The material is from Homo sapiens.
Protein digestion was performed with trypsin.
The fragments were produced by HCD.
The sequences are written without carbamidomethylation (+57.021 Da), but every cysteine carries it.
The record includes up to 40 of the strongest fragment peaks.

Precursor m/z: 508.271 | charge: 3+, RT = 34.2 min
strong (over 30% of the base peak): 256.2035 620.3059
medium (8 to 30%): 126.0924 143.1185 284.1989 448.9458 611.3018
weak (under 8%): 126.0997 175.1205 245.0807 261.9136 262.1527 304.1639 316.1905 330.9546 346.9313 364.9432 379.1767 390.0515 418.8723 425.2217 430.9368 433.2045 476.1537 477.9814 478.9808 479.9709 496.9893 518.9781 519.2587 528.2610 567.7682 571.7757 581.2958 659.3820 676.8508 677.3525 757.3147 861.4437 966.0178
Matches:
1) [Acetyl]-KLPSGHSDLLEER: 0.85
2) K[Acetyl]LPSGHSDLLEER: 0.10
The peaks do not settle the modification site.
Chemical formula: C65H107N19O23
Explained intensity: 67%
Bond coverage: 9 of 12
Protein match: Bile acid receptor (NR1H4, Q96RI1)
Organism: Homo sapiens
Precursor neutral mass: 1521.791 Da
Order not fixed by the main ion series: G5-H6, S7-D8
Fragment assignments, taking the likeliest candidate: 143.1185: a1, 175.1205: y1, 256.2035: a2, 284.1989: b2, 304.1639: y2, 379.1767: internal PSGH, 433.2045: y3, 519.2587: y9-H2O++, 528.2610: y9++, 571.7757: y10++, 611.3018: y11-H2O++, 620.3059: y11++, 659.3820: y5, 676.8508: y12++, 861.4437: y7